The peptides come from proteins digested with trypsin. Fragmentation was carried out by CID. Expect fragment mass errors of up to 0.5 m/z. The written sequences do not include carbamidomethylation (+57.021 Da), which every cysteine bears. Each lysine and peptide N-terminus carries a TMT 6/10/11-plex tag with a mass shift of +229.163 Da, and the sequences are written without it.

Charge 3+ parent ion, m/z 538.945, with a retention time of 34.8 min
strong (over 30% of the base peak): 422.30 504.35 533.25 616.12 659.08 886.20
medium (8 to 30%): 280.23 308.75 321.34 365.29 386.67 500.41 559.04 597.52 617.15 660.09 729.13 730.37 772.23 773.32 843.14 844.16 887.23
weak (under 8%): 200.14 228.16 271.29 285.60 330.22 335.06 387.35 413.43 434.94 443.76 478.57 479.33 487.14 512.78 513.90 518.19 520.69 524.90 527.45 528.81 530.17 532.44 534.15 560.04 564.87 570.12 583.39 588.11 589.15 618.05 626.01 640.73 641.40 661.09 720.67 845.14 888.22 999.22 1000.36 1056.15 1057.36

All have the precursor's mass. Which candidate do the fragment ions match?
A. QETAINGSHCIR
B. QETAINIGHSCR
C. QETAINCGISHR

B, QETAINIGHSCR. Matched ions (b and y): 13 for A, 22 for B and 16 for C.

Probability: 0.99
Fragment matches:
335.06: y2
559.04: y4
280.23: y4^2
616.12: y5
308.75: y5^2
729.13: y6
365.29: y6^2
843.14: y7
422.30: y7^2
478.57: y8^2
564.87: y10^2
487.14: b2
588.11: b3
659.08: b4
772.23: b5
386.67: b5^2
886.20: b6
500.41: b7^2
528.81: b8^2
597.52: b9^2
640.73: b10^2
720.67: b11^2
570.12: b3-H2O
617.15: y5 isotope
660.09: b4 isotope
773.32: b5 isotope
844.16: y7 isotope
887.23: b6 isotope